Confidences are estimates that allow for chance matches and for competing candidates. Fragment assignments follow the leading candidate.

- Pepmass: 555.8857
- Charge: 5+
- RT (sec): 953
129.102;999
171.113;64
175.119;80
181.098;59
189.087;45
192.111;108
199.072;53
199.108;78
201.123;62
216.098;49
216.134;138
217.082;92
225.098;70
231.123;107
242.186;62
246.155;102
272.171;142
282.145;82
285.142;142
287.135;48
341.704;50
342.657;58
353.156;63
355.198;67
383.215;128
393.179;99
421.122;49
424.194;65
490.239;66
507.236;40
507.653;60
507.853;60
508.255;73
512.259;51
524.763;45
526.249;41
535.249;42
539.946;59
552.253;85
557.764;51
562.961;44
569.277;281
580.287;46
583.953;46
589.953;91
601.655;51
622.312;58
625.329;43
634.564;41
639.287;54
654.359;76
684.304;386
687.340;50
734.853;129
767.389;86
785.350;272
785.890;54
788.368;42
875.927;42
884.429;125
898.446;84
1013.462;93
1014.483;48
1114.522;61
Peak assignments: 175.12 is y1 +R; 246.16 is y2 +A; 383.22 is y3 +H; 192.11 is y3++; 512.26 is y4 +E; 569.28 is y5 +G; 285.14 is y5++; 684.30 is y6 +N[+0.9840]; 342.66 is y6++; 785.35 is y7 +T; 393.18 is y7++; 898.45 is y8 +L; 1013.46 is y9 +D; 507.24 is y9++; 1114.52 is y10 +T; 557.76 is y10++; 734.85 is y13++ +PEK; 490.24 is y13+++; 884.43 is y16++ +PTT; 589.95 is y16+++; 507.65 is y23^5; 242.19 is b2 +LK; 654.36 is b12++; 552.25 is y5-NH3; 875.93 is y16-NH3++; 171.11 is PT-CO internal; 181.10 is PT-H2O internal; 189.09 is TD-CO internal; 199.07 is TD-H2O internal; 199.11 is PT internal; 216.10 is SQ internal; 216.13 is SK internal; 217.08 is TD internal; 225.10 is HS internal; 287.14 is SQA internal; 353.16 is HSQ internal; 355.20 is PEK internal; 424.19 is HSQA internal; 526.25 is PTTPE internal; 507.85 is y23^5 13C
Proposed peptide: LKHSQAQSKPTTPEKTDLTN[+0.9840]GEHAR
Confidence: near certain, 98%
Elemental formula: C116H191N37O42
Precursor mass error: -0.9 ppm
Matched intensity: 61%
Protein's organism: Homo sapiens
Neutral mass: 2774.392 Da
Stretches of unproven order: L1-K2, H3-K9, P10-T12, P13-K15

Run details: The sample was taken from Homo sapiens. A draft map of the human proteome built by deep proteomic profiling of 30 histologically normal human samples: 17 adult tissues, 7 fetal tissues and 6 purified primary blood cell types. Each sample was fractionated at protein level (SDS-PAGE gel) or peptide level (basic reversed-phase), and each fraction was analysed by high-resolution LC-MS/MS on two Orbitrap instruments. Recorded for this sample: clinical group: histologically normal; time: fetal; material: heart; extract: basic reversed-phase peptide fractionation; method: basic reversed-phase fractionation, LTQ Orbitrap Elite; fraction: 05. The enzyme used for digestion was trypsin. Fragmentation method: HCD.